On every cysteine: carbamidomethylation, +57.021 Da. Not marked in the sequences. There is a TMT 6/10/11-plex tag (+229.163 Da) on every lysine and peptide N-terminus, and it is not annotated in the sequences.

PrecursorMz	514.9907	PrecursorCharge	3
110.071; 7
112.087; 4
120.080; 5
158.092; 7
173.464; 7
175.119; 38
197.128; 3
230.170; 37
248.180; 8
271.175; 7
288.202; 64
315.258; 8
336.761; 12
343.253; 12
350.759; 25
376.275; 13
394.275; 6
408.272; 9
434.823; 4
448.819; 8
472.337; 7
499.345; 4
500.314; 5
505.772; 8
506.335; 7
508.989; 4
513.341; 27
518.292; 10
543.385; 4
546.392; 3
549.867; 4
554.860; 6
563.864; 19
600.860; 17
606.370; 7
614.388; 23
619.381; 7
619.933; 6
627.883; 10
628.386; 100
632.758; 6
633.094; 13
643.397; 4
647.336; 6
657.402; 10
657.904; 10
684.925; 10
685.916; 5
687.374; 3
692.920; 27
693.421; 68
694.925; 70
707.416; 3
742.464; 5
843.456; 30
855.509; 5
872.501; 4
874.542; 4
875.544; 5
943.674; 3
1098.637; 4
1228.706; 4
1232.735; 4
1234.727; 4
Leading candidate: LKPVETELR
ID confidence: 0.99
Mods: only the fixed ones | Elemental formula: C64[13C]8H125N15[15N]2O19 | Precursor mass error: -2.8 ppm | Intensity explained: 52% | Bond coverage: 7 of 8 | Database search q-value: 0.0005 | Organism: Chaetomium thermophilum | Precursor neutral mass: 1541.950 Da
Fragment ions:
- immonium R-NH3, 112.087
- y1-NH3+, 158.092
- y1+, 175.119
- int. PV, 197.128
- whole tag, 230.170
- y2-NH3+, 271.175
- y2+, 288.202
- a1+, 315.258
- b1+, 343.253
- b2++, 350.759
- b4++, 448.819
- p-H2O+++, 508.989
- b5++, 513.341
- y4+, 518.292
- b6-H2O++, 554.860
- b6++, 563.864
- y8++, 600.860
- b7-H2O++, 619.381
- b7++, 628.386
- y5+, 647.336
- b8++, 684.925
- y7+, 843.456

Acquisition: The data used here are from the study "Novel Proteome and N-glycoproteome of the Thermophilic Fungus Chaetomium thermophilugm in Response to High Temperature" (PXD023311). The analysed material came from Thermochaetoides thermophila. Proteolytic enzyme: trypsin. Instrument: Q Exactive Plus; fragmentation: HCD.